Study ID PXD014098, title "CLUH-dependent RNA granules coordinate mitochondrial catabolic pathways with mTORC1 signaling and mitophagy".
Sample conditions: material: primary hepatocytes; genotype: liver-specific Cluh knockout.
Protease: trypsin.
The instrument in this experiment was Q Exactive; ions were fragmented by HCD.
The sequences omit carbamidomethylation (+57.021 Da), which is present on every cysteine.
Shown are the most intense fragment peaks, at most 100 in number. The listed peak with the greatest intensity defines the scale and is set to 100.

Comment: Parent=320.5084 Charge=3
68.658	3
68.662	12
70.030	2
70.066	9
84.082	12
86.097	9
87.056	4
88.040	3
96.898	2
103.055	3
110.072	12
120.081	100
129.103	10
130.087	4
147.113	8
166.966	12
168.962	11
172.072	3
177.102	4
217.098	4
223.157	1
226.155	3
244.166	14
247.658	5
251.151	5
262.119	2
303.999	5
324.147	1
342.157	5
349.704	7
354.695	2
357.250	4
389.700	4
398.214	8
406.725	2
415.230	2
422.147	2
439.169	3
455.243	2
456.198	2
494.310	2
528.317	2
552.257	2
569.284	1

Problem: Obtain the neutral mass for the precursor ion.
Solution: 958.503 Da, i.e. (m/z − 1.00728) × 3.

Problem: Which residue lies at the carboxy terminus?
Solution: The residue is lysine (K).

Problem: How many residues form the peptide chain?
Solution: A total of 8 residues.

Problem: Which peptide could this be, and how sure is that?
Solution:
1) FNGFHLPK (0.99)

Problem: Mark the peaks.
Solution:
ion	m/z
imm P	70.066
imm K-NH3	84.082
imm L/I	86.097
imm N	87.056
imm H	110.072
imm F	120.081
y1-H2O	129.103
y1-NH3	130.087
y1	147.113
NG internal	172.072
HL-CO internal	223.157
y2-H2O	226.155
y2	244.166
y4 2+	247.658
HL internal	251.151
b2	262.119
GFH internal	342.157
y6 2+	349.704
y3	357.250
y7-NH3 2+	398.214
y7 2+	406.725
GFHL internal	455.243
NGFH internal	456.198
y4	494.310

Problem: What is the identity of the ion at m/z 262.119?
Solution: That peak, m/z 262.119, is b2: the first 2 residues (FN), charge 1+.